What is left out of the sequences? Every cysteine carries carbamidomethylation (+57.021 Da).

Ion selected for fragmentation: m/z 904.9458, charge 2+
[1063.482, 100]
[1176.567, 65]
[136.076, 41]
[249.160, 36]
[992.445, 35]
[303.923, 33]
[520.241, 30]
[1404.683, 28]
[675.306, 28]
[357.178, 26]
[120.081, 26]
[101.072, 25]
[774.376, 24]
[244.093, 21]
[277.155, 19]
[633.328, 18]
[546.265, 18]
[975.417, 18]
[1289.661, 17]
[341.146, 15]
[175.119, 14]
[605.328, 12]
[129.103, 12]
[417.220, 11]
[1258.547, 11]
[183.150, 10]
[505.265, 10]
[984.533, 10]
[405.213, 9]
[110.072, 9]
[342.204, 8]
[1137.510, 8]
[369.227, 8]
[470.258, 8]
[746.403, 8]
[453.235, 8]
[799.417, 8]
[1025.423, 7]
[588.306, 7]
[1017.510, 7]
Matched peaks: [(175.119, "y1+"), (417.220, "y3+"), (546.265, "y4+"), (675.306, "y5+"), (774.376, "y6+"), (992.445, "y7+"), (1063.482, "y8+"), (1176.567, "y9+"), (1289.661, "y10+"), (1404.683, "y11+"), (277.155, "b2+"), (405.213, "b3+"), (520.241, "b4+"), (633.328, "b5+"), (746.403, "b6+"), (975.417, "y7-NH3+"), (1017.510, "b8-H2O+"), (249.160, "a2+"), (605.328, "a5+"), (244.093, "int QD"), (342.204, "int DLL"), (357.178, "int LQD"), (101.072, "Q immonium"), (136.076, "Y immonium")]
Rank 1: YLQDLLAW(diox)VEENQR
Assignment confidence: very likely, 90%
Chemical formula: C80H121N21O27; Theoretical neutral mass: 1807.8741 Da; Error: +1.6 ppm; Matched intensity: 77%; Backbone bonds with an ion: 11 of 13; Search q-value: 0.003; Protein match: Plectin (Plec, Q9QXS1); Residues: 669-682; Protein's organism: Mus musculus; Precursor neutral mass: 1807.877 Da; Order not fixed by the main ion series: Y1-L2, N12-Q13

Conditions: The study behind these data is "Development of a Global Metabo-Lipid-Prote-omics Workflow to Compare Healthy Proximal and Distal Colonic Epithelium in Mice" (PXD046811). Sample organism: Mus musculus. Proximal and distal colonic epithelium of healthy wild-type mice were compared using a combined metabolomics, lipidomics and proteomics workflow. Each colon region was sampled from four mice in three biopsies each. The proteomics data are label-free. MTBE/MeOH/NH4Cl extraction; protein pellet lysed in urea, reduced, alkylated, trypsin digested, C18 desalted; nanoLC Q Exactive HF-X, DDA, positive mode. The sample: genotype: wild type; health: healthy. Enzyme used for proteolysis: trypsin. Instrument used: Q Exactive HF-X. Fragmentation used: HCD.